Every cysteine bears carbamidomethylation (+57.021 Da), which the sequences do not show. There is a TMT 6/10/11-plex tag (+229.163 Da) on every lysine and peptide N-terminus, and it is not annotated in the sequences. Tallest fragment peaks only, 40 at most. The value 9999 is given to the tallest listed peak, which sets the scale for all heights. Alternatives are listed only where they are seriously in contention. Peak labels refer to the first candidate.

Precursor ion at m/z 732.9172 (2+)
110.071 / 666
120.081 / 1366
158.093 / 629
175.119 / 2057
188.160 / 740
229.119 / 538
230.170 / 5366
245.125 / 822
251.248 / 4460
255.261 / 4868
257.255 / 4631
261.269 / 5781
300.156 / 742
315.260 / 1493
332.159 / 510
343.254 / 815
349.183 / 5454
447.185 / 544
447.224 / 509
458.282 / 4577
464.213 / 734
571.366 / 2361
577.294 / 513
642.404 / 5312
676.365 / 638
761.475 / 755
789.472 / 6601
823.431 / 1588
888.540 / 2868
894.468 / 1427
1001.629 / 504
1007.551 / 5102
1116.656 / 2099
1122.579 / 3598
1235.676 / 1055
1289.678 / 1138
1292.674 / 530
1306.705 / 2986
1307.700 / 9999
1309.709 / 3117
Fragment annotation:
mz,ion
175.119,y(1) +R
349.183,y(3) +SS
464.213,y(4) +D
577.294,y(5) +I
676.365,y(6) +V
823.431,y(7) +F
894.468,y(8) +A
1007.551,y(9) +L
1122.579,y(10) +D
343.254,b(1) +I
458.282,b(2) +D
571.366,b(3) +L
642.404,b(4) +A
789.472,b(5) +F
888.540,b(6) +V
1001.629,b(7) +I
1116.656,b(8) +D
158.093,y(1)-NH3
245.125,y(2)-NH3
332.159,y(3)-NH3
447.185,y(4)-NH3
315.260,a(1)
761.475,a(5)
229.119,DL internal
300.156,DLA internal
447.224,DLAF internal
120.081,imm(F)
230.170,intact tag
Likeliest peptide: IDLAFVIDSSR
Estimated confidence: 99%
Molecular formula: C63[13C]4H110N15[15N]O20
Precursor mass error: +0.8 ppm
Share of listed intensity explained: 60%
Bonds covered: 9 of 10
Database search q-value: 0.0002
Source protein: VWFA domain-containing protein (MGAL_10B052808, A0A8B6CB10)
Protein positions: 36-46
Neutral mass: 1463.820 Da

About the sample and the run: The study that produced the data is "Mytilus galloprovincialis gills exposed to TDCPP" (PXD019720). The biological material was derived from Mytilus galloprovincialis. Experimental condition: run type: fraction series; material: gills; mixed conditions: control, solvent control (acetone) and TDCPP 10 µg/L at 7 and 28 days; extract: high pH reversed-phase peptide fraction; fraction: fraction 6. Proteins were cut into peptides with trypsin. MS/MS acquired on LTQ Orbitrap Elite.